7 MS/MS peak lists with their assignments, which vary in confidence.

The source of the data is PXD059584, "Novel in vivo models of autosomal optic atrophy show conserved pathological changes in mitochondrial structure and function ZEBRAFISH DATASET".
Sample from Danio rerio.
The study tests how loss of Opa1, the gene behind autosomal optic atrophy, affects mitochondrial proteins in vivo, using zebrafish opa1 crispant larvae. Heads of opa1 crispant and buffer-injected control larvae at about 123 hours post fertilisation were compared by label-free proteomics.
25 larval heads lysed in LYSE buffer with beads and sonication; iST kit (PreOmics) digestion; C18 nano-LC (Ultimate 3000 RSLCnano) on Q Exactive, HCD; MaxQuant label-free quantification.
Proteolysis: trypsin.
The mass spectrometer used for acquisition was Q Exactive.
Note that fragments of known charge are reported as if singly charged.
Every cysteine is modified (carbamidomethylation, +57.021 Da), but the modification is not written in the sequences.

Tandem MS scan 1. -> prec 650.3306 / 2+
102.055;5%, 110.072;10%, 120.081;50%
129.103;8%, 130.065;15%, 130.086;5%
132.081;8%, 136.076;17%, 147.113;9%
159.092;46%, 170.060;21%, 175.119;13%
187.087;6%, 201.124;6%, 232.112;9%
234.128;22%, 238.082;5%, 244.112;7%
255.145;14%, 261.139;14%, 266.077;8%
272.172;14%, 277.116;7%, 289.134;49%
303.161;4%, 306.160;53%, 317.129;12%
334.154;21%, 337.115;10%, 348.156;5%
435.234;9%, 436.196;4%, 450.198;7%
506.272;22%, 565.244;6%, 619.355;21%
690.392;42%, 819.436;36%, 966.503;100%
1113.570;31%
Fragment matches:
m/z 175.119: y1
m/z 272.172: y2
m/z 435.234: y3
m/z 506.272: y4
m/z 619.355: y5
m/z 690.392: y6
m/z 819.436: y7
m/z 966.503: y8
m/z 1113.570: y9
m/z 334.154: b2
m/z 255.145: y2-NH3
m/z 306.160: a2
m/z 277.116: FE internal
m/z 348.156: FEA internal
m/z 102.055: imm. E
m/z 120.081: imm. F
m/z 136.076: imm. Y
m/z 159.092: imm. W
Match: WFFEALAYPR
Chance of being right: 99%
Elemental formula: C66H86N14O14 | Theoretical neutral mass: 1298.6448 Da | Mass error: +1.4 ppm | Cleavages seen: 9 of 9 | Measured neutral mass: 1298.647 Da

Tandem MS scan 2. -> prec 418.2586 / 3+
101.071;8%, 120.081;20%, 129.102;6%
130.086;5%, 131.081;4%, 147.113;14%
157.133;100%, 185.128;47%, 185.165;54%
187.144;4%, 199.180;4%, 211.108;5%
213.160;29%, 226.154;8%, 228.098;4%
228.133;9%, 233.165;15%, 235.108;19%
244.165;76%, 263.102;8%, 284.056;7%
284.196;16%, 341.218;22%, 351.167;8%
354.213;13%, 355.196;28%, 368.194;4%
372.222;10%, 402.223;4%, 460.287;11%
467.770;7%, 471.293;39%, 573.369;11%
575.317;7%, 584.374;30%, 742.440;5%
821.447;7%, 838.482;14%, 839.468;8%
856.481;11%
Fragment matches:
m/z 147.113: y1
m/z 244.165: y2
m/z 372.222: y3
m/z 471.293: y4
m/z 584.374: y5
m/z 742.440: y7
m/z 856.481: y8
m/z 185.128: b2
m/z 284.196: b3
m/z 129.102: y1-H2O
m/z 130.086: y1-NH3
m/z 226.154: y2-H2O
m/z 354.213: y3-H2O
m/z 355.196: y3-NH3
m/z 838.482: y8-H2O
m/z 839.468: y8-NH3
m/z 157.133: a2
m/z 185.165: LV-CO internal
m/z 213.160: LV internal
m/z 228.133: LN internal
m/z 341.218: LVQ internal
m/z 101.071: imm. Q
Match: ALVLNGTLVQPK
Chance of being right: 99%
Elemental formula: C57H101N15O16 | Theoretical neutral mass: 1251.7551 Da | Mass error: -0.9 ppm | Cleavages seen: 9 of 11 | Measured neutral mass: 1251.754 Da

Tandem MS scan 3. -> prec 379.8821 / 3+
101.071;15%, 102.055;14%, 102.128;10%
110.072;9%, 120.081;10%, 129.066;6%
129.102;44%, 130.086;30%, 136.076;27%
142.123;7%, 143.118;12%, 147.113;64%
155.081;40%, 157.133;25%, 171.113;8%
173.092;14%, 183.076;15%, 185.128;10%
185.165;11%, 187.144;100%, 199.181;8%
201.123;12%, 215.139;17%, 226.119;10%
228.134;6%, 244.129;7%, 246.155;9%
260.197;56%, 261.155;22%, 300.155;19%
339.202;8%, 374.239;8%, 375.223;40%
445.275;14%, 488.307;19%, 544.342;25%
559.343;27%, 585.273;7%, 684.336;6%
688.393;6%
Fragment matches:
m/z 147.113: y1
m/z 260.197: y2
m/z 375.223: y3
m/z 488.307: y4
m/z 244.129: b2
m/z 129.102: y1-H2O
m/z 130.086: y1-NH3
m/z 226.119: b2-H2O
m/z 339.202: b3-H2O
m/z 102.055: imm. E
m/z 136.076: imm. Y
Match: KDLEYLDLK picked at isotope +1
Chance of being right: 85%
Elemental formula: C52H85N11O17 | Theoretical neutral mass: 1135.6125 Da | Cleavages seen: 5 of 8 | Measured neutral mass: 1136.624 Da (M+1 peak)

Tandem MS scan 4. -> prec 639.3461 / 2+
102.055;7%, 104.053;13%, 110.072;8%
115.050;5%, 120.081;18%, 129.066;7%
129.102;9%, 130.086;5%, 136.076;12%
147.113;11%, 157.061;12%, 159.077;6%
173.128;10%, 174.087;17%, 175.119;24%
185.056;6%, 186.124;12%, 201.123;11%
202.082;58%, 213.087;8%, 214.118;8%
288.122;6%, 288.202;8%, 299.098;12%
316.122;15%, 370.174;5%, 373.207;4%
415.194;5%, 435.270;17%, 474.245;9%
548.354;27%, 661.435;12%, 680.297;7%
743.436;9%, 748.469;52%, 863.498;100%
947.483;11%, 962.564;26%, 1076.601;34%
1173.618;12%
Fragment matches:
m/z 175.119: y1
m/z 288.202: y2
m/z 435.270: y3
m/z 548.354: y4
m/z 661.435: y5
m/z 748.469: y6
m/z 863.498: y7
m/z 962.564: y8
m/z 1076.601: y9
m/z 202.082: b2
m/z 316.122: b3
m/z 415.194: b4
m/z 185.056: b2-NH3
m/z 299.098: b3-NH3
m/z 174.087: a2
m/z 173.128: SI-CO internal
m/z 186.124: NV-CO internal
m/z 201.123: SI internal
m/z 214.118: NV internal
m/z 120.081: imm. F
Match: NSNVDSILFIR
Chance of being right: 99%
Elemental formula: C56H92N16O18 | Theoretical neutral mass: 1276.6776 Da | Mass error: +0.1 ppm | Cleavages seen: 9 of 10 | Measured neutral mass: 1276.678 Da

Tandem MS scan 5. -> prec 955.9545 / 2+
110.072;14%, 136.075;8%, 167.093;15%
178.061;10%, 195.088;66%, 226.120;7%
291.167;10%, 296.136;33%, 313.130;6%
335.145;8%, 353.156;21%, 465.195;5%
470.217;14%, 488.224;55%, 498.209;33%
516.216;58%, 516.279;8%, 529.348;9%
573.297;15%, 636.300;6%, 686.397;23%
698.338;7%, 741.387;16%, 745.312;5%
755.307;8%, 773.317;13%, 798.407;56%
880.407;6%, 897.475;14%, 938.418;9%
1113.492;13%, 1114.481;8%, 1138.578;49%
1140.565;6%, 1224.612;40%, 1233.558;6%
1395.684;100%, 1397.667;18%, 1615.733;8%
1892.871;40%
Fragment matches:
m/z 291.167: y3
m/z 1395.684: y12
m/z 698.338: y12++
m/z 516.216: b5
m/z 498.209: b5-H2O
m/z 136.075: imm. Y
Match: CNAIGEVKDYEPPFGSK
Chance of being right: 30%
Not ruled out: VCGRDGQWSAM(+15.99)RLSSGK (prob. 5%)
Another sequence also explains some of the peaks.
Measured neutral mass: 1909.894 Da

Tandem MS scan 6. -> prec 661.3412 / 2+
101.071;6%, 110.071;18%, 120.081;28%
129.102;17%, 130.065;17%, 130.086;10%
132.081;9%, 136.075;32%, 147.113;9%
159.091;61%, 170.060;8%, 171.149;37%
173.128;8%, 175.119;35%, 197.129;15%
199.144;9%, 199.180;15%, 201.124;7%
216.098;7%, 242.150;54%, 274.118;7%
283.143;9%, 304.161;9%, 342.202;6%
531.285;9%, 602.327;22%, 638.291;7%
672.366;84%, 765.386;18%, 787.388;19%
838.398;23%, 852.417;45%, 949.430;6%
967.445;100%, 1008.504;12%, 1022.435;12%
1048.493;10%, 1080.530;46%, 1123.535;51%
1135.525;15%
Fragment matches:
m/z 175.119: y1
m/z 304.161: y2
m/z 531.285: y4
m/z 602.327: y5
m/z 765.386: y6
m/z 852.417: y7
m/z 967.445: y8
m/z 1080.530: y9
m/z 242.150: b3
m/z 949.430: y8-H2O
m/z 101.071: a2
m/z 342.202: LLD internal
m/z 136.075: imm. Y
Match: GALLDSYANLER
Chance of being right: 99%
Elemental formula: C57H92N16O20 | Theoretical neutral mass: 1320.6674 Da | Mass error: +0.4 ppm | Cleavages seen: 8 of 11 | Measured neutral mass: 1320.668 Da

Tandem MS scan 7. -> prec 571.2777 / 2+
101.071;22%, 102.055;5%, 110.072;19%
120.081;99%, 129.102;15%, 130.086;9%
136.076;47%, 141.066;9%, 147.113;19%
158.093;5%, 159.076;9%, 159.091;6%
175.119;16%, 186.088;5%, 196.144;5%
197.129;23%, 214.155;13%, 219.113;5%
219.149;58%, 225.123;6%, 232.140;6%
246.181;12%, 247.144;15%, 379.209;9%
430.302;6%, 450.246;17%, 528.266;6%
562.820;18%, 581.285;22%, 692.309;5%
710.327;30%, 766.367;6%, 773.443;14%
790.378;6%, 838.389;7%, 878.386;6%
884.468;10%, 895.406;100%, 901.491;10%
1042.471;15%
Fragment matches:
m/z 175.119: y1
m/z 232.140: y2
m/z 379.209: y3
m/z 450.246: y4
m/z 581.285: y5
m/z 710.327: y6
m/z 838.389: y7
m/z 895.406: y8
m/z 1042.471: y9
m/z 247.144: b2
m/z 692.309: b6
m/z 158.093: y1-NH3
m/z 878.386: y8-NH3
m/z 219.149: a2
m/z 186.088: GQ internal
m/z 219.113: AF internal
m/z 101.071: imm. Q
m/z 102.055: imm. E
m/z 120.081: imm. F
Match: VFGQEMAFGR
Chance of being right: 99%
Elemental formula: C51H76N14O14S | Theoretical neutral mass: 1140.5386 Da | Mass error: +2.0 ppm | Cleavages seen: 9 of 9 | Measured neutral mass: 1140.541 Da